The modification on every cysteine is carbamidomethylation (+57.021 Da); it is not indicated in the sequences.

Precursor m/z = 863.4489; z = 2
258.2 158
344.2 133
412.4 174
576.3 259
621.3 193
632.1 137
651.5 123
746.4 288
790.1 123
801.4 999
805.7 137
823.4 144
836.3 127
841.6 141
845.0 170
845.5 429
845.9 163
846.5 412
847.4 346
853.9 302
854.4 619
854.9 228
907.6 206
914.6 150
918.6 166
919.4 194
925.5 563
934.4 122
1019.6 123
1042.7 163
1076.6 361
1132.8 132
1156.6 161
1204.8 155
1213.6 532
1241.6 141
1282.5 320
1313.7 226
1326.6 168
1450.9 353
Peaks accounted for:
  801.4 y7
  914.6 y8
  1042.7 y9
  1156.6 y10
  1213.6 y11
  1326.6 y12
  258.2 b3
  925.5 b10
  1450.9 b15
  907.6 b10-H2O
  1076.6 b12-NH3
  1204.8 b13-H2O
  854.4 precursor-H2O^2
Proposed sequence: DAAAALGNKLPAELDEK (very strong)
PTMs: none; Mass error: -6.5 ppm; Explained intensity: 46%; Protein match: Acetyl-CoA carboxylase (AB1Y20_014521, A0AB34IBJ9); Position in protein: 861-877; Organism: Prymnesium parvum; Neutral mass: 1724.883 Da

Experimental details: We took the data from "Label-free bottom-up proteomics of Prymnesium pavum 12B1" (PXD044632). Sample from Prymnesium parvum. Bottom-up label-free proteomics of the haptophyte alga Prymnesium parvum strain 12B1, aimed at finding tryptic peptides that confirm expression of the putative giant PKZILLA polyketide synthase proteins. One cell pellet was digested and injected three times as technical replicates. Sample conditions: strain: 12B1; material: lyophilized cell pellet; extract: tryptic peptides (urea/SDS lysate). Cleavage enzyme: trypsin. Acquisition: CID on Orbitrap Fusion. The fragment scans are low resolution (about ±0.5 m/z).